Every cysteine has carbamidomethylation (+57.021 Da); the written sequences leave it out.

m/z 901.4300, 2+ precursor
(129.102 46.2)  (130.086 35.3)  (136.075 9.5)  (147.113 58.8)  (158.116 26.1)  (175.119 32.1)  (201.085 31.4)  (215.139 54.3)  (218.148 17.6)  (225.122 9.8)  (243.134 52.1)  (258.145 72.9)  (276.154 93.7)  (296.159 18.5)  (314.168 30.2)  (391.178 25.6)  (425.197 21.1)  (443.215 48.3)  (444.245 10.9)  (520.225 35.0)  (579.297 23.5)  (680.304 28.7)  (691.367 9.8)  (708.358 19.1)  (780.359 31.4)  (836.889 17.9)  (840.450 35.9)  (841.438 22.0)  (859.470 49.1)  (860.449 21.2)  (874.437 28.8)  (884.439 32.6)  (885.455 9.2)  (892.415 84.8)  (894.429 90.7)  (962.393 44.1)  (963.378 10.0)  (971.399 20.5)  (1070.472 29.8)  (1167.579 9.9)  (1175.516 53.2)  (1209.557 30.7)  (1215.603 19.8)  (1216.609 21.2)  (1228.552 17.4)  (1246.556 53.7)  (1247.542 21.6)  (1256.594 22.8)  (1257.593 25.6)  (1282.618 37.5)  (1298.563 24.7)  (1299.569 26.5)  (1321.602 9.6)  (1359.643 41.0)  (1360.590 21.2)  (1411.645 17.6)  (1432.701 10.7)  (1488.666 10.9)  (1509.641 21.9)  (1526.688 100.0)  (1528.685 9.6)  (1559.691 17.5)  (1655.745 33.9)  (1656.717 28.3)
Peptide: ELAQ[+0.9840]IAGRPTEDEDEK, 90%
Modified residues: deamidation on Q4 | Calculated mass: 1800.8378 Da | Precursor error: +4.3 ppm | Intensity explained: 62% | Bonds covered: 12 of 15 | Source protein: Protein phosphatase 1G (PPM1G, O15355)
Peak identities:
(129.102 46.2) [y1-H2O]  (130.086 35.3) [y1-NH3]  (136.075 9.5) [?]  (147.113 58.8) [y1]  (158.116 26.1) [?]  (175.119 32.1) [?]  (201.085 31.4) [AQ[+0.9840] internal]  (215.139 54.3) [a2]  (218.148 17.6) [?]  (225.122 9.8) [b2-H2O]  (243.134 52.1) [b2]  (258.145 72.9) [y2-H2O]  (276.154 93.7) [y2]  (296.159 18.5) [b3-H2O]  (314.168 30.2) [b3]  (391.178 25.6) [y3]  (425.197 21.1) [b4-H2O]  (443.215 48.3) [b4]  (444.245 10.9) [?]  (520.225 35.0) [y4]  (579.297 23.5) [?]  (680.304 28.7) [?]  (691.367 9.8) [?]  (708.358 19.1) [?]  (780.359 31.4) [y14++]  (836.889 17.9) [y15++]  (840.450 35.9) [b8]  (841.438 22.0) [?]  (859.470 49.1) [?]  (860.449 21.2) [?]  (874.437 28.8) [?]  (884.439 32.6) [?]  (885.455 9.2) [?]  (892.415 84.8) [precursor-H2O++]  (894.429 90.7) [?]  (962.393 44.1) [y8]  (963.378 10.0) [?]  (971.399 20.5) [?]  (1070.472 29.8) [?]  (1167.579 9.9) [b11]  (1175.516 53.2) [y10]  (1209.557 30.7) [?]  (1215.603 19.8) [?]  (1216.609 21.2) [?]  (1228.552 17.4) [y11-H2O]  (1246.556 53.7) [y11]  (1247.542 21.6) [?]  (1256.594 22.8) [?]  (1257.593 25.6) [?]  (1282.618 37.5) [b12]  (1298.563 24.7) [?]  (1299.569 26.5) [?]  (1321.602 9.6) [?]  (1359.643 41.0) [y12]  (1360.590 21.2) [?]  (1411.645 17.6) [b13]  (1432.701 10.7) [?]  (1488.666 10.9) [y13]  (1509.641 21.9) [b14-NH3]  (1526.688 100.0) [b14]  (1528.685 9.6) [?]  (1559.691 17.5) [y14]  (1655.745 33.9) [b15]  (1656.717 28.3) [?]

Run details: Sample species: Homo sapiens. Experimental condition: run type: fraction series; strain: HEK293; material: cells; dose: 250 µg peptide; fraction: 02. Cleavage enzyme: trypsin. Frag. method: HCD.